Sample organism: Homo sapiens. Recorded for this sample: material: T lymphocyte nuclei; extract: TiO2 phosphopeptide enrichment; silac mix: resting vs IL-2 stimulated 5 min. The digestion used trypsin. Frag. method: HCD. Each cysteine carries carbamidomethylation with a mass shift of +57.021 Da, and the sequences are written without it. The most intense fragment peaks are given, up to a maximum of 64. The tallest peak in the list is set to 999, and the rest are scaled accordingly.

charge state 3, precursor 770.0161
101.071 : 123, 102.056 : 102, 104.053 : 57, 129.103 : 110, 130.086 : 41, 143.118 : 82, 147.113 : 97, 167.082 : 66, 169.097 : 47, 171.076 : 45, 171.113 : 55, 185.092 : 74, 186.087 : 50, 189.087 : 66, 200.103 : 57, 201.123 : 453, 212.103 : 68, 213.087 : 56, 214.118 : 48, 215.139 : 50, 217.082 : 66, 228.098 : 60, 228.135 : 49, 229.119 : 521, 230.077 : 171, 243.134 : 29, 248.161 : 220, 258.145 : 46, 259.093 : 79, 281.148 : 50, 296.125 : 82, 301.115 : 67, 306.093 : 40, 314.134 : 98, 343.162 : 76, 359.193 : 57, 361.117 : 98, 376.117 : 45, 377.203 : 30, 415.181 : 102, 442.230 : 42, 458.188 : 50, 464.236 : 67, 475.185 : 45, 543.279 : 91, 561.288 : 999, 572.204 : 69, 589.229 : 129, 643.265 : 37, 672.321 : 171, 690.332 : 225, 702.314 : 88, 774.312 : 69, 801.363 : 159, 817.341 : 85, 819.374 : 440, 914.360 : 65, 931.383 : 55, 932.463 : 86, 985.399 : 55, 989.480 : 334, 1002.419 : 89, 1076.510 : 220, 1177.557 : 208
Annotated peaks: 147.11: y1 +K, 248.16: y2 +T, 377.20: y3 +E, 464.24: y4 +S, 561.29: y5 +P, 281.15: y5++, 690.33: y6 +E, 819.37: y7 +E, 932.46: y8 +I, 989.48: y9 +G, 1076.51: y10 +S, 1177.56: y11 +T, 229.12: b2 +VE, 475.19: b4 +MD, 589.23: b5 +N, 702.31: b6 +L, 817.34: b7 +D, 931.38: b8 +N, 1002.42: b9 +A, 129.10: y1-H2O, 130.09: y1-NH3, 359.19: y3-H2O, 543.28: y5-H2O, 672.32: y6-H2O, 801.36: y7-H2O, 572.20: b5-NH3, 914.36: b8-NH3, 985.40: b9-NH3, 201.12: a2, 143.12: internal GI-CO, 167.08: internal PS-H2O, 171.08: internal TS-H2O, 171.11: internal GI, 185.09: internal PS, 186.09: internal NA, 189.09: internal TS, 200.10: internal AQ, 215.14: internal IE-CO, 217.08: internal SE, 228.14: internal NL, 230.08: internal DN, 243.13: internal IE, 258.15: internal SGI, 259.09: internal EE, 296.13: internal EPS-H2O, 301.12: internal DNA, 314.13: internal EPS, 343.16: internal DNL, 361.12: internal MDN, 376.12: internal EMD, 415.18: internal PSET, 458.19: internal DNLD, 101.07: Q immonium, 102.06: E immonium, 104.05: M immonium
Ranked matches:
1) VEMDNLDNAQTSGIEEPSETK via the M+1 peak | good
Modifications: none | Elemental formula: C93H151N25O41S | Calculated mass: 2306.0220 Da | Matched intensity: 94% | Bonds covered: 18 of 20 | From protein: Remodeling and spacing factor 1 (RSF1, Q96T23) | Position in protein: 678-698 | Species: Homo sapiens | Neutral mass: 2307.026 Da (M+1 peak)